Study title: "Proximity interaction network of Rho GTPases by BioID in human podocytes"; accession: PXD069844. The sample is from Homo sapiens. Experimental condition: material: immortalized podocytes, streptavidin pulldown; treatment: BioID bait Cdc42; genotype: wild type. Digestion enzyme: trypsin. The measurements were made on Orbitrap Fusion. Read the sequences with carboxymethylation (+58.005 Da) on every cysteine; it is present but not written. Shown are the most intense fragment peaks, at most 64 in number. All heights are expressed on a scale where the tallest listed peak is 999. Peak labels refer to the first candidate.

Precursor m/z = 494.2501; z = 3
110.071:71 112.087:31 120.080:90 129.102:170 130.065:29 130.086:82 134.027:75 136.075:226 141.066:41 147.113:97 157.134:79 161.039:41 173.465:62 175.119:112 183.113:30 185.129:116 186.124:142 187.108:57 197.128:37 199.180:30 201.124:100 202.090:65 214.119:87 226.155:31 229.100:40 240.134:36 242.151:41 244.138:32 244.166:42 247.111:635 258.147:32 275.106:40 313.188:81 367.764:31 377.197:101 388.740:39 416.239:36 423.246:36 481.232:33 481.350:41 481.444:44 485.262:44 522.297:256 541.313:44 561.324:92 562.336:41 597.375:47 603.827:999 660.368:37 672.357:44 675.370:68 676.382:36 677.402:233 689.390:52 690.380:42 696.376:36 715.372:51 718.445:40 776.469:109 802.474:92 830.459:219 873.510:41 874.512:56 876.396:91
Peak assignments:
y1: 175.119
y4: 522.297
y6: 676.382
y8: 830.459
y11++: 603.827
y12++: 660.368
b2: 275.106
y9-NH3++: 485.262
a1: 134.027
a2: 247.111
int(PV): 197.128
int(YGR): 377.197
Imm-R-NH3: 112.087
Imm-F: 120.080
Imm-Y: 136.075
What it could be:
1. CIYGRPGGPVFTR (confidence 99%)
Modifications: only the fixed ones; Chemical formula: C66H101N19O18S; Monoisotopic mass: 1479.7293 Da; Precursor mass error: -0.5 ppm; Cleavages seen: 6 of 12; From protein: Dedicator of cytokinesis protein 9 (DOCK9, Q9BZ29); Location: 683-695; Organism: Homo sapiens
Probable second peptide in the scan: LALQALTEK, 2+, precursor 493.80. Ions: y1 147.113, b2 185.129, y5 561.324, y6 689.390, y7 802.474, y8 873.510